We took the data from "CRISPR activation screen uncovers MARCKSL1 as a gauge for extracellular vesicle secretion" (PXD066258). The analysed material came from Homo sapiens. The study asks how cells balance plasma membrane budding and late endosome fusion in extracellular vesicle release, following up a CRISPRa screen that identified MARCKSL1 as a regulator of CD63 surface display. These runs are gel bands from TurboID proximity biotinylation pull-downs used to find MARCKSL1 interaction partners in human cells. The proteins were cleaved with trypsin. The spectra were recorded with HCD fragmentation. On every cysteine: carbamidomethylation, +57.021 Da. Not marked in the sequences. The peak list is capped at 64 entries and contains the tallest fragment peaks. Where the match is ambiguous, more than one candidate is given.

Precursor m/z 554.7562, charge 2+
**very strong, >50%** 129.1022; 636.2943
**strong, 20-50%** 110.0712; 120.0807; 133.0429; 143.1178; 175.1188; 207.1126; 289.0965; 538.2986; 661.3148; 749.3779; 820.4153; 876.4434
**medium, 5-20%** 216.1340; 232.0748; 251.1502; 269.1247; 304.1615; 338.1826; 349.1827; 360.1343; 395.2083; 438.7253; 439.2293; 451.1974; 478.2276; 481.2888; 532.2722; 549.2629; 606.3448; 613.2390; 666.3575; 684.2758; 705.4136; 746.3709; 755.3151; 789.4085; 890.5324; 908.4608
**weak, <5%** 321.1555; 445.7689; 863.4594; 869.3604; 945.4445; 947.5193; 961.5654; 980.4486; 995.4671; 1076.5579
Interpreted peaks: 175.1188 y1 +R; 349.1827 y3 +SS; 478.2276 y4 +E; 549.2629 y5 +A; 636.2943 y6 +S; 749.3779 y7 +L; 820.4153 y8 +A; 980.4486 y9 +C; 289.0965 b3 +AGC; 360.1343 b4 +A; 133.0429 Imm-C(cam)
Proposed sequence: AGCALSAESSR
How sure: high, 99%
Chemical formula: C42H73N15O18S
Bonds covered: 8 of 10
Measured neutral mass: 1107.498 Da